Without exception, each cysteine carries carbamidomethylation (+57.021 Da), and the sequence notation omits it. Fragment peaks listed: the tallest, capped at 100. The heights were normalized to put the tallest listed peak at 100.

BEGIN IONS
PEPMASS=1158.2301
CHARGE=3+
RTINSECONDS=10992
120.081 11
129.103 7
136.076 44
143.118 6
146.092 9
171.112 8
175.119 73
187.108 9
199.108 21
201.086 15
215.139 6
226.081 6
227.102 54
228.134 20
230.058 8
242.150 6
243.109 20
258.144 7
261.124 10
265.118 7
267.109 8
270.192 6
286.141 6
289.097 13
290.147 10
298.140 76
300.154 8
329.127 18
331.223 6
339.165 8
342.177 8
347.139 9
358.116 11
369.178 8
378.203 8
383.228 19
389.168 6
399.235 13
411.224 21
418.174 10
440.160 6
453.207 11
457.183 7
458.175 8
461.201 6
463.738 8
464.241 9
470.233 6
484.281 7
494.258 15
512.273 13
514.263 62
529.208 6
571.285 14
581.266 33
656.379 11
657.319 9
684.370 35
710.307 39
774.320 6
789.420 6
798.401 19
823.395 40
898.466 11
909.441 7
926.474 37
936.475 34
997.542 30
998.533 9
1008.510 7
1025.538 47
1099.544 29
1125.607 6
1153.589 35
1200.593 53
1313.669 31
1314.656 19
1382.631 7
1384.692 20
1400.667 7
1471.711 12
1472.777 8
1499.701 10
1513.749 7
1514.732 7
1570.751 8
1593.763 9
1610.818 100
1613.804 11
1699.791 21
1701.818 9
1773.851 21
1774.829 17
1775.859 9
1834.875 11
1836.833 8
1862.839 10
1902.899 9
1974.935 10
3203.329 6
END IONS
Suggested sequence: RIEDGINQVQCSVAEYPEAITYLLEQYDR, probability 99%
Modifications: only the fixed ones | Chemical formula: C151H234N40O52S | Theoretical neutral mass: 3471.6616 Da | Precursor mass error: +2.0 ppm | Bonds covered: 27 of 28 | Protein's organism: Proteus mirabilis | Neutral mass: 3471.668 Da | Residues the ladder does not order: R1-I2
Fragment ions: imm(Y) = 136.076, int GI-28 = 143.118, int GI = 171.112, y1 = 175.119, int SV = 187.108, int PE-28 = 199.108, int AE = 201.086, int IT = 215.139, int PE = 227.102, int IN = 228.134, int NQ = 243.109, int SVA = 258.144, int YP = 261.124, int TY = 265.118, b2 = 270.192, b5^2 = 286.141, int QC = 289.097, y2 = 290.147, int PEA = 298.140, int VAE = 300.154, int NQV = 342.177, y5-17^2 = 347.139, int ITY = 378.203, b3 = 399.235, int PEAI = 411.224, int CSVA = 418.174, y3 = 453.207, int AEYP = 461.201, b8^2 = 463.738, b8^2+i = 464.241, int NQVQ = 470.233, int PEAIT = 512.273, b4 = 514.263, b5 = 571.285, y4 = 581.266, b11^2 = 657.319, b6 = 684.370, y5 = 710.307, b7 = 798.401, y6 = 823.395, a8 = 898.466, b8-17 = 909.441, b8 = 926.474, y7 = 936.475, a9 = 997.542, b9-17 = 1008.510, b9 = 1025.538, y8 = 1099.544, b10 = 1153.589, y9 = 1200.593, y10 = 1313.669, b12-18 = 1382.631, y11 = 1384.692, b12 = 1400.667, y25-17^2 = 1471.711, b13 = 1499.701, y12 = 1513.749, b14 = 1570.751, y13-17 = 1593.763, y13 = 1610.818, b15 = 1699.791, y14 = 1773.851, a16 = 1834.875, b16 = 1862.839, y15 = 1902.899

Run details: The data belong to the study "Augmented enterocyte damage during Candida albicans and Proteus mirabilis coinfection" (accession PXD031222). Species in the dataset: Candida albicans and Proteus mirabilis HI4320. Sample details: strain: HI4320; medium: KBM cell culture medium; treatment: none (unconditioned medium); time: 5 h. Enzyme used for proteolysis: trypsin. Instrument of acquisition: Q Exactive HF.